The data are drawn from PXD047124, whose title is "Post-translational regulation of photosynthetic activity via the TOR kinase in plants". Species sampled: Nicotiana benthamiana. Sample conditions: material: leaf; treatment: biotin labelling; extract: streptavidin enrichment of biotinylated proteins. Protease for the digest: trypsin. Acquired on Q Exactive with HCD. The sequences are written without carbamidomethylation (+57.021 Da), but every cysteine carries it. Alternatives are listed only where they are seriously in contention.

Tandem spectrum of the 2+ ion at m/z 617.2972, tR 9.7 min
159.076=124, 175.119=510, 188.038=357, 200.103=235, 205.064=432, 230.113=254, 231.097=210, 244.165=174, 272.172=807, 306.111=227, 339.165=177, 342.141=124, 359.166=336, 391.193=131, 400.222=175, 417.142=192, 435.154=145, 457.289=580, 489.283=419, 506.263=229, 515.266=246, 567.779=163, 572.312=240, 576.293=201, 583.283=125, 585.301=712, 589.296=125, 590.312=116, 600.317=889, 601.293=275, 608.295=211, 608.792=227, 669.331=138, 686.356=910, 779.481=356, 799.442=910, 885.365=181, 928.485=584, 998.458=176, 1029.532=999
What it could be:
  GM[+15.9949]TELNDGKPR [0.99]
Mods: oxidation on M2 | Molecular formula: C49H84N16O19S | Monoisotopic mass: 1232.5819 Da | Explained intensity: 64% | Bond coverage: 8 of 10 | Observed mass: 1232.580 Da | Order not fixed by the main ion series: G1-M2, G8-K9
Annotation: 175.119 is y1 | 205.064 is b2 | 231.097 is TE internal | 272.172 is y2 | 306.111 is b3 | 400.222 is y7(2+) | 417.142 is b4-H2O | 435.154 is b4 | 457.289 is y4 | 506.263 is y9-H2O(2+) | 515.266 is y9(2+) | 572.312 is y5 | 585.301 is precursor-CH4SO(2+) | 608.295 is precursor-H2O(2+) | 608.792 is precursor-NH3(2+) | 669.331 is y6-NH3 | 686.356 is y6 | 799.442 is y7 | 928.485 is y8 | 1029.532 is y9